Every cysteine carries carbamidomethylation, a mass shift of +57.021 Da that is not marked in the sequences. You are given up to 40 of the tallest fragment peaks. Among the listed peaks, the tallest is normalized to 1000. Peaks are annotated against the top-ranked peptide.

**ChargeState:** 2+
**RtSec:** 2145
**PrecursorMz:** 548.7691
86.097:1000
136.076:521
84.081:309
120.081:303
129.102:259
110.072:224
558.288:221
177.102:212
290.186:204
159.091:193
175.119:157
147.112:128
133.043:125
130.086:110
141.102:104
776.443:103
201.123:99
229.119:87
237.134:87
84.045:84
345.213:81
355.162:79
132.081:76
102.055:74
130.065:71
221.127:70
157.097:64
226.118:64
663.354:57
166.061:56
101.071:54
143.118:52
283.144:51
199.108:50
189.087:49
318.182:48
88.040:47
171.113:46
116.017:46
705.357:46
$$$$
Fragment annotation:
y1 +K	147.112
y6	558.288
y7 +F	705.357
b2 +LD	229.119
y1-18	129.102
y1-17	130.086
a2	201.123
internal PGA	226.118
internal PGAE	355.162
Imm-E-18	84.045
Imm-K-17	84.081
Imm-L/I	86.097
Imm-D	88.040
Imm-E	102.055
Imm-F	120.081
Imm-Y	136.076
Shortlist:
#1 LDYFPGAEGK	highly likely, 90%
Modifications: none; Elemental formula: C51H73N11O16; Calculated monoisotopic mass: 1095.5237 Da; Share of listed intensity explained: 60%; Measured neutral mass: 1095.524 Da; Residues whose order the peaks leave open: L1-D2, P5-G9

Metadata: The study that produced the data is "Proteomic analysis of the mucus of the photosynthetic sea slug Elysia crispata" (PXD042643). Organism(s): Elysia crispata. Recorded for this sample: material: mucus; time: adult. The proteins had been digested by trypsin. Run on Q Exactive, fragmented with HCD.